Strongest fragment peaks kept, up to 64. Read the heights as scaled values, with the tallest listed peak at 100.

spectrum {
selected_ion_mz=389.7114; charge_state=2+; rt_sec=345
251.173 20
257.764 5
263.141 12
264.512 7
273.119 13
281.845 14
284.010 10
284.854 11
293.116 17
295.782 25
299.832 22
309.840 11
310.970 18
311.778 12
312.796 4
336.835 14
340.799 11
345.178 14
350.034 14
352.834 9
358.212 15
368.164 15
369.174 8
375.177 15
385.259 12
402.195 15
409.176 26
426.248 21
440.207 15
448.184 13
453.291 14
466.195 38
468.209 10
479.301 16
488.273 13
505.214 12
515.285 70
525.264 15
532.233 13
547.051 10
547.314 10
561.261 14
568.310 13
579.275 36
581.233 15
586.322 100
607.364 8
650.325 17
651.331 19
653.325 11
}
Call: KALGM[Oxidation]DK - near certain, 98%
PTMs: oxidation on M5
Chemical formula: C32H59N9O11S
Calculated monoisotopic mass: 777.4055 Da
Intensity explained: 41%
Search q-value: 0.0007
Organism: Caulobacter vibrioides
Precursor neutral mass: 777.408 Da
Order not shown by the fragments: M5-K7
Peaks accounted for:
  409.176 y3
  466.195 y4
  579.275 y5
  650.325 y6
  345.178 y3-CH4SO
  402.195 y4-CH4SO
  448.184 y4-H2O
  515.285 y5-CH4SO
  561.261 y5-H2O
  586.322 y6-CH4SO
  568.310 b6-CH4SO

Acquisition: The sample is from Caulobacter vibrioides NA1000. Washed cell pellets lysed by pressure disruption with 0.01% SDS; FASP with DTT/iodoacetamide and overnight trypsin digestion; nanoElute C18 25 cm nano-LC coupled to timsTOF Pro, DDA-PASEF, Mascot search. Sample details: strain: NA1000; material: whole cells. Digestion: trypsin. Mass spectrometer used: timsTOF Pro.